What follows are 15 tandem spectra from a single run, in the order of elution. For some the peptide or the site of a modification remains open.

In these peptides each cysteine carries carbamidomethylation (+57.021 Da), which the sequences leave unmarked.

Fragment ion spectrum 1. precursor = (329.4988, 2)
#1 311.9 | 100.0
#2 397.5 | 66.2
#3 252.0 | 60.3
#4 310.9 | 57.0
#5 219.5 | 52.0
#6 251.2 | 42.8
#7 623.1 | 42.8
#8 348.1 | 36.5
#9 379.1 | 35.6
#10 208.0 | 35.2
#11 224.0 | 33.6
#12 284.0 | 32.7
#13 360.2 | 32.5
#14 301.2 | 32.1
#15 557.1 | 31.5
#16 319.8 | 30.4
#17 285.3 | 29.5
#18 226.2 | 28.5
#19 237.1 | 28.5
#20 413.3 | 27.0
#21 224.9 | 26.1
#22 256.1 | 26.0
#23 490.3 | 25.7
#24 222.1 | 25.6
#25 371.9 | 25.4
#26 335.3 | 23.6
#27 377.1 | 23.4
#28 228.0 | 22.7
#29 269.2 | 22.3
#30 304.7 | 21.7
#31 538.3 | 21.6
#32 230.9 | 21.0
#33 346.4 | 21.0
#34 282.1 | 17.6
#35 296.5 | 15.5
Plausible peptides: not identified
Neutral mass: 656.983 Da

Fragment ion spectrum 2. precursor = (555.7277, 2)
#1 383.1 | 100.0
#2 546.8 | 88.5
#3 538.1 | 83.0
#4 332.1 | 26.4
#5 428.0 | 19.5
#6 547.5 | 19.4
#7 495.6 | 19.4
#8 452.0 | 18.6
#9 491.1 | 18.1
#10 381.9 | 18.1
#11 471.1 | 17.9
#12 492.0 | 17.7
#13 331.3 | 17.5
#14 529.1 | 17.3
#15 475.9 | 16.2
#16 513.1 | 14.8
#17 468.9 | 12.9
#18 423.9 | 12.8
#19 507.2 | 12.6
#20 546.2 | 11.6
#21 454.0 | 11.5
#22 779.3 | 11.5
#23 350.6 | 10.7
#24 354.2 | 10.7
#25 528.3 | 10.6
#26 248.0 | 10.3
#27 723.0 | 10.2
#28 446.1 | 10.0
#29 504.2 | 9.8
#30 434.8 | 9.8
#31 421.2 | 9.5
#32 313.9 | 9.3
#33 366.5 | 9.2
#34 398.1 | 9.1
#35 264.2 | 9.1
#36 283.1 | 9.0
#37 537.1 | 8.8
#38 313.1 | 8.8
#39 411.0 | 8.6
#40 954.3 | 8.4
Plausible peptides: not identified
Neutral mass: 1109.441 Da

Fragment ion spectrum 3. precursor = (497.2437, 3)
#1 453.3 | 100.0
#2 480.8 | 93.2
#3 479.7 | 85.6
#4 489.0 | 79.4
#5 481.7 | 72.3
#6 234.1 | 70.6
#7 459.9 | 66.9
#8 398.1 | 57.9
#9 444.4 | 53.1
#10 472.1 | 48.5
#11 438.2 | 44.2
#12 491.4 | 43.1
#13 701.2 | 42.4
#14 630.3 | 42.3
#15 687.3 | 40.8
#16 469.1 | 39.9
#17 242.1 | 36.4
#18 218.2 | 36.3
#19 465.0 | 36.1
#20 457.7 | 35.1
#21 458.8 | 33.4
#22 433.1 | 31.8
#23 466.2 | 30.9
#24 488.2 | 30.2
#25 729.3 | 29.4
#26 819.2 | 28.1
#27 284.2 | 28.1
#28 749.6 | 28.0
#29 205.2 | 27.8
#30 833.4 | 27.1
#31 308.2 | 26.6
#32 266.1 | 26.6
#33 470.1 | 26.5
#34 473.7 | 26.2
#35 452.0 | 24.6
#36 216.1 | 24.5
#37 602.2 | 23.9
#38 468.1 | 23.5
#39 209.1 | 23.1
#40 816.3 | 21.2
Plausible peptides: no confident match
Neutral mass: 1488.709 Da

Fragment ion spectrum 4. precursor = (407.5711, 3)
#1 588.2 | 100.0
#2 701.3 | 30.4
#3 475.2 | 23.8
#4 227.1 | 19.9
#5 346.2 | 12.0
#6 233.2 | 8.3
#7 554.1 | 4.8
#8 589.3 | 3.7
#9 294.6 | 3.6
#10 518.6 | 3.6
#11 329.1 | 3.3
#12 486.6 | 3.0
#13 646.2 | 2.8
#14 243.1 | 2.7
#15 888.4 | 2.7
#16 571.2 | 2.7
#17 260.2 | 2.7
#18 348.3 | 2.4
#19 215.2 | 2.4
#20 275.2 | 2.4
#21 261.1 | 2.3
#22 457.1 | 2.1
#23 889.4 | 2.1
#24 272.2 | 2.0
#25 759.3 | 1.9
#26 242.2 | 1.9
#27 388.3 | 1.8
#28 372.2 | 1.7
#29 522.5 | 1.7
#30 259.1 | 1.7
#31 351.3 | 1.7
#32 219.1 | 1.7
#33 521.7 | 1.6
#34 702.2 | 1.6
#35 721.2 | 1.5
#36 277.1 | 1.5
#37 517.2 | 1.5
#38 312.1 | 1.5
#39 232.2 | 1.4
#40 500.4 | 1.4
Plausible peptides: no reliable match
Neutral mass: 1219.691 Da

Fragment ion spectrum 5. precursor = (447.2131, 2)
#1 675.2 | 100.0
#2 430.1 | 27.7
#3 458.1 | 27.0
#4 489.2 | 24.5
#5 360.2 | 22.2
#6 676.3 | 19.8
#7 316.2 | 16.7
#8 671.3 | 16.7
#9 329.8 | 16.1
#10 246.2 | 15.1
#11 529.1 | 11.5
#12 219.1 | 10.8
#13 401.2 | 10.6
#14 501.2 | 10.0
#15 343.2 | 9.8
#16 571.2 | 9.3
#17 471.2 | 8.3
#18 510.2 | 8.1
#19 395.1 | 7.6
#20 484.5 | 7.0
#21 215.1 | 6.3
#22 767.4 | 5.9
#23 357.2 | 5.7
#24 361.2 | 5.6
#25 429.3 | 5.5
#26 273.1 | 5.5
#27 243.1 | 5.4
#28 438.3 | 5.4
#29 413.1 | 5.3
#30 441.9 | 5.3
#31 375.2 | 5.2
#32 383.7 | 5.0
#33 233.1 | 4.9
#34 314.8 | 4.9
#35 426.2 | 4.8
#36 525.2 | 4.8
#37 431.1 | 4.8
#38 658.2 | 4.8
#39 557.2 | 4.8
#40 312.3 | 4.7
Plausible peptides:
#1 SMWENVK (more likely than not)
Neutral mass: 892.412 Da
Assigned peaks:
219.1: b2
246.2: y2
343.2: y3-NH3
360.2: y3
361.2: y3 isotope
438.3: parent-H2O^2
471.2: y4-H2O
489.2: y4
675.2: y5
676.3: y5 isotope

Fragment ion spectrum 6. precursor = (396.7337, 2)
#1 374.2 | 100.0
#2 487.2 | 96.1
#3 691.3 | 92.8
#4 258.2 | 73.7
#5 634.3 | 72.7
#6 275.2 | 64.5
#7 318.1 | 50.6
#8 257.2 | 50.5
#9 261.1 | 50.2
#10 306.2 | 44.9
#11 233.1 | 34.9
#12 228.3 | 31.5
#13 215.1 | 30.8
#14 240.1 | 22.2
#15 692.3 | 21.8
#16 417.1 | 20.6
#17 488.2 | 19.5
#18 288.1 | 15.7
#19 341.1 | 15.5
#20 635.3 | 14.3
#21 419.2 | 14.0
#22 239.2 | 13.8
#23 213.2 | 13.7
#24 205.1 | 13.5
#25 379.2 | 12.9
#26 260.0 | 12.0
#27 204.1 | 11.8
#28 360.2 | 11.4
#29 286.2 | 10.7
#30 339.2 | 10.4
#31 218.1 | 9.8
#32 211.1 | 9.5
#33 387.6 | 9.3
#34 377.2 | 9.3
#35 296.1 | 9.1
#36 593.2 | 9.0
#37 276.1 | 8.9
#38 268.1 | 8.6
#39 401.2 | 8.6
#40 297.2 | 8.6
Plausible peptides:
#1 TGFLVQK (highly likely)
Mass error: -1.6 ppm
Share of listed intensity explained: 55%
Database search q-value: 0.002
Species: Bacillus subtilis
Neutral mass: 791.453 Da
Assigned peaks:
275.2: y2
288.1: b3-H2O
306.2: b3
318.1: y5^2
374.2: y3
387.6: parent-H2O^2
401.2: b4-H2O
419.2: b4
487.2: y4
488.2: y4 isotope
634.3: y5
635.3: y5 isotope
691.3: y6
692.3: y6 isotope

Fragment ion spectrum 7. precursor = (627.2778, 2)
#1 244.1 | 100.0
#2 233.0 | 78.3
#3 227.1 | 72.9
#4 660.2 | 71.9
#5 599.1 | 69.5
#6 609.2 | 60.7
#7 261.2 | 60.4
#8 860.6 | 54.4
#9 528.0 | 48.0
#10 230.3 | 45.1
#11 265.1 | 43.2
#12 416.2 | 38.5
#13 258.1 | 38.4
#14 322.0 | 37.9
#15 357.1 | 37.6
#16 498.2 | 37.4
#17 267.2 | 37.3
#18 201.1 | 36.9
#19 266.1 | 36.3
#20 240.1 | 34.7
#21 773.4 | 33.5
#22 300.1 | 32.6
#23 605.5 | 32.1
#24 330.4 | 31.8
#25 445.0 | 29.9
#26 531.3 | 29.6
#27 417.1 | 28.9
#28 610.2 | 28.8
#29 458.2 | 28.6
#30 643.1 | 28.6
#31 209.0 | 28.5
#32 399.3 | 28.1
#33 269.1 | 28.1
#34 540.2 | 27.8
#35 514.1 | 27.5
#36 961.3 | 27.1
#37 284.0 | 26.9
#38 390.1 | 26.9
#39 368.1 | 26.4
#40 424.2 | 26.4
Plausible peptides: no peptide assigned
Neutral mass: 1252.541 Da

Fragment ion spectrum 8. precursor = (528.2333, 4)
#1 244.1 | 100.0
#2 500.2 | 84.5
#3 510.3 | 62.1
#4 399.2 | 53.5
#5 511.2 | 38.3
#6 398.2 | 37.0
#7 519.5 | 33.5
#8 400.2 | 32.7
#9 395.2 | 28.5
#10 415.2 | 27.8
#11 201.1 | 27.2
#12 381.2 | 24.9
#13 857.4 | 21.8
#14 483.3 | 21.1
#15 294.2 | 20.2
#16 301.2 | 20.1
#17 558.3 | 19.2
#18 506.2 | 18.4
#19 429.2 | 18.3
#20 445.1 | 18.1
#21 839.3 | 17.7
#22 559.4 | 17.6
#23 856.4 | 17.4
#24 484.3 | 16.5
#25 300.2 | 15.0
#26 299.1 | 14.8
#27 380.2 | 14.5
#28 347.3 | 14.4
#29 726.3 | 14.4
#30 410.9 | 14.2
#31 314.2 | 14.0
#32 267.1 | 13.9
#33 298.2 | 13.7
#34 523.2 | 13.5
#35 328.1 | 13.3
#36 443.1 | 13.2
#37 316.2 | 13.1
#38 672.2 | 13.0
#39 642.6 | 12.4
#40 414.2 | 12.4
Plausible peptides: unassigned
Neutral mass: 2108.904 Da

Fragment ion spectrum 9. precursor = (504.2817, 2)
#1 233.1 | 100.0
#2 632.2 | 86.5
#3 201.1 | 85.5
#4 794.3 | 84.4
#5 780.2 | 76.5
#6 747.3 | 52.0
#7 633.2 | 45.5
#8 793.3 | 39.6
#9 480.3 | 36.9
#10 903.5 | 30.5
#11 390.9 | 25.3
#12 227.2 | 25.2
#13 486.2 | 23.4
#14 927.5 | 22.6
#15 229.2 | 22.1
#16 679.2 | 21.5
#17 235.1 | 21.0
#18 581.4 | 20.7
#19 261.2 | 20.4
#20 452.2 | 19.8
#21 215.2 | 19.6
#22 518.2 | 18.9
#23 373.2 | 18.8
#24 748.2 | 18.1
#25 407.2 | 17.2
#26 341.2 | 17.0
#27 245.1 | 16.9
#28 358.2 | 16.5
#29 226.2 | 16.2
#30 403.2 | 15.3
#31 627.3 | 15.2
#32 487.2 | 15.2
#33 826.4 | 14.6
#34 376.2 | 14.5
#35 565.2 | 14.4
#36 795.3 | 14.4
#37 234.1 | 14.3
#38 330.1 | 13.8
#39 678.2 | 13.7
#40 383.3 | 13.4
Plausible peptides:
#1 FIDPQFIK (more likely than not)
Neutral mass: 1006.549 Da
Assigned peaks:
233.1: a2
261.2: b2
358.2: b3-H2O
376.2: b3
407.2: y3
518.2: y4-NH3
632.2: y5
633.2: y5 isotope
747.3: y6

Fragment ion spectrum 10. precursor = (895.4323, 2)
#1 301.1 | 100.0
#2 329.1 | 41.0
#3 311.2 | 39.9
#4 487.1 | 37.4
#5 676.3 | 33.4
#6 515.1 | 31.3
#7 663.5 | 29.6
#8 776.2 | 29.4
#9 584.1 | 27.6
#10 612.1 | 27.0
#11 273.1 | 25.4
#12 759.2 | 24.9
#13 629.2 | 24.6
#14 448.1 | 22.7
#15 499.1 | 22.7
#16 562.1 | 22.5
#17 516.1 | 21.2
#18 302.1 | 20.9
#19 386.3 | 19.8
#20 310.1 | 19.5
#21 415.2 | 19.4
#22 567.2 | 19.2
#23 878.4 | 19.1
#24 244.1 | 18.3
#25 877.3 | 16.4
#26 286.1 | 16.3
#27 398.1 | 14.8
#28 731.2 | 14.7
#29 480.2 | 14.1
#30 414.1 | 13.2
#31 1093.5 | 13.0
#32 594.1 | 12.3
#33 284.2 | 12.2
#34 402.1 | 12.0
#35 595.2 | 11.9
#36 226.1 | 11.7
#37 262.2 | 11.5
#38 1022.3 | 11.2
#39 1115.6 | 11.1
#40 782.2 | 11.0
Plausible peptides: unidentified
Neutral mass: 1788.850 Da

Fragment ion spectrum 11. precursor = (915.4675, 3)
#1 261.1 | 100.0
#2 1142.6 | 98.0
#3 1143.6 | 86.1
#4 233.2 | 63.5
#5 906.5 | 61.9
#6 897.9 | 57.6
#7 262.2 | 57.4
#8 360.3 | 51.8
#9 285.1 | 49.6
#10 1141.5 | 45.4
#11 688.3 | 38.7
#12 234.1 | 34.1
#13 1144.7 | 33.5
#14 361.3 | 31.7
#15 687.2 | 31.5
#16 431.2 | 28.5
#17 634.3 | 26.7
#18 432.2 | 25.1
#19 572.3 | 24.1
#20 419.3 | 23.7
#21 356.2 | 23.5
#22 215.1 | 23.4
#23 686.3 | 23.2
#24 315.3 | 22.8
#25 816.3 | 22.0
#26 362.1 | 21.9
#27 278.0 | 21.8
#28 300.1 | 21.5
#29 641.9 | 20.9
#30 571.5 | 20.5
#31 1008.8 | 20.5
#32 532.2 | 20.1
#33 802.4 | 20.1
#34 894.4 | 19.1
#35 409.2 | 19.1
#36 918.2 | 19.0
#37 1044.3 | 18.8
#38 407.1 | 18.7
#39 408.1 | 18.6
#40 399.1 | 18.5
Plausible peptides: no reliable match
Neutral mass: 2743.381 Da

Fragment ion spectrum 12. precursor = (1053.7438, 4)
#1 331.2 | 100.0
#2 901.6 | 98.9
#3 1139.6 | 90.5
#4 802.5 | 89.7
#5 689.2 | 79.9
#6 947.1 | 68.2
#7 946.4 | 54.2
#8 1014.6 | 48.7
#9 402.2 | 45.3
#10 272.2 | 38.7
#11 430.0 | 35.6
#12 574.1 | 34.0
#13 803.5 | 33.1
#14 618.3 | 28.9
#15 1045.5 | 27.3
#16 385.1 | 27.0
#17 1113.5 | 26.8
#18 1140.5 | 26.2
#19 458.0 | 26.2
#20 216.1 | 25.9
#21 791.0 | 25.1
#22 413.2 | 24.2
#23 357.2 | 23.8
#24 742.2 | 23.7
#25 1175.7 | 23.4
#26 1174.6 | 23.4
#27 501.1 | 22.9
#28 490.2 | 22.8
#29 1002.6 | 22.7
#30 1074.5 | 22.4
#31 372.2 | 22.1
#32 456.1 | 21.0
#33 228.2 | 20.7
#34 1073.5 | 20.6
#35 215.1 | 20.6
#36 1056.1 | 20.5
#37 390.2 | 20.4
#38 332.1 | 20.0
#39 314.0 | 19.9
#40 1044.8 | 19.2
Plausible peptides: unknown
Neutral mass: 4210.946 Da

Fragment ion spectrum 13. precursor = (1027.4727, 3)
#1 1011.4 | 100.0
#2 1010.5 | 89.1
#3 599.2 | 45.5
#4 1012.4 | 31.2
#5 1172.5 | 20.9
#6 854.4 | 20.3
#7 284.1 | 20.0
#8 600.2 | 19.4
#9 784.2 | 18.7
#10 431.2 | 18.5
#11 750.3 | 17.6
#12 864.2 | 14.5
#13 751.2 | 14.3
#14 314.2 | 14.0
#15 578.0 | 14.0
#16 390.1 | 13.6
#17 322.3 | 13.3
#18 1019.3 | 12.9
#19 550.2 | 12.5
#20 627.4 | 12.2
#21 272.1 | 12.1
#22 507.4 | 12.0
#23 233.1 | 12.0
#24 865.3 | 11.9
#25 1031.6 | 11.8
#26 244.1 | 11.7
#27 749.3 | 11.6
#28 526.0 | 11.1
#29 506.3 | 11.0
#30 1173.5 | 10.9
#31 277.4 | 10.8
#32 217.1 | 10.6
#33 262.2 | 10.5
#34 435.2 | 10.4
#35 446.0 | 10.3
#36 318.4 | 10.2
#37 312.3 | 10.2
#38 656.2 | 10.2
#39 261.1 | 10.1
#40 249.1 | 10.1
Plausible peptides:
#1 DASEEERLVTEINTGTYCFDNEALFR via the M+1 peak (highly likely)
Share of listed intensity explained: 30%
Neutral mass: 3079.396 Da (M+1 peak)
Assigned peaks:
318.4: y5^2
322.3: y2
435.2: y3
506.3: y4
749.3: y6
854.4: y14^2
864.2: y7
1011.4: y8
1012.4: y8 isotope

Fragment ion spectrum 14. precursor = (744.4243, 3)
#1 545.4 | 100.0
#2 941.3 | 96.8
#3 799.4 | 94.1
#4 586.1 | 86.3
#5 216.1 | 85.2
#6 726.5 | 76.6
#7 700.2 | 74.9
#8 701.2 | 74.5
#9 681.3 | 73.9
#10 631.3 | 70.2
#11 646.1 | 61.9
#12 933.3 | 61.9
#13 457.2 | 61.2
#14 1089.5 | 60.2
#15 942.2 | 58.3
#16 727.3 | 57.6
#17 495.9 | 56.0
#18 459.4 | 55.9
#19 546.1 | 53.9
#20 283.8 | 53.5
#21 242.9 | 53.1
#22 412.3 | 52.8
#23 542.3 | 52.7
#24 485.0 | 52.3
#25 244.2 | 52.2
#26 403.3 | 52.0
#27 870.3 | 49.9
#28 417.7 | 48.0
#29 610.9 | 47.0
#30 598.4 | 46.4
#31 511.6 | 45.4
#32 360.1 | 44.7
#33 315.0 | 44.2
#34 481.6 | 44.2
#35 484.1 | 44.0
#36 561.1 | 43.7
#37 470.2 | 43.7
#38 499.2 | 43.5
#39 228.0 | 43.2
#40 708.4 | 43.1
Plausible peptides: no reliable match
Neutral mass: 2230.251 Da

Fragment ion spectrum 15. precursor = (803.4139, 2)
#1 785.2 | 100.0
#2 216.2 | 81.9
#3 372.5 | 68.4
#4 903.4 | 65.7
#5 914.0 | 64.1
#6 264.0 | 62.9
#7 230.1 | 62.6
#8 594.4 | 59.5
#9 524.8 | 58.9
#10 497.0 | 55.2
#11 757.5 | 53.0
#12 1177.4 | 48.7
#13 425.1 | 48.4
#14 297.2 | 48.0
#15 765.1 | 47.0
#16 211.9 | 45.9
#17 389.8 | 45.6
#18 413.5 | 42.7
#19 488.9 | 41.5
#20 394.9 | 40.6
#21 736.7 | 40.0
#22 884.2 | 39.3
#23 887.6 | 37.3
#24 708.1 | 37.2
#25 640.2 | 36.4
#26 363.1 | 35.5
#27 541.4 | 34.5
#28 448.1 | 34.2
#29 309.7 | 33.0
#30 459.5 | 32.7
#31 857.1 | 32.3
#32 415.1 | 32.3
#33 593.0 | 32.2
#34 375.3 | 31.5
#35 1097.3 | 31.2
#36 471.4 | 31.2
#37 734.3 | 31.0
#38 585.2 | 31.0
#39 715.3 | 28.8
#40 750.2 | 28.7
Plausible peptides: no confident match
Neutral mass: 1604.813 Da

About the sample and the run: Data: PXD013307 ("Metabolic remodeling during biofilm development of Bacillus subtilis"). Species: Bacillus subtilis subsp. subtilis NCIB 3610 = ATCC 6051 = DSM 10. Recorded for this sample: strain: NCIB 3610; material: pellicle biofilm cells; time: 28 h. The peptides result from digestion with trypsin. Precursors were fragmented using HCD. Fragment masses are of low resolution, good to about 0.5 m/z.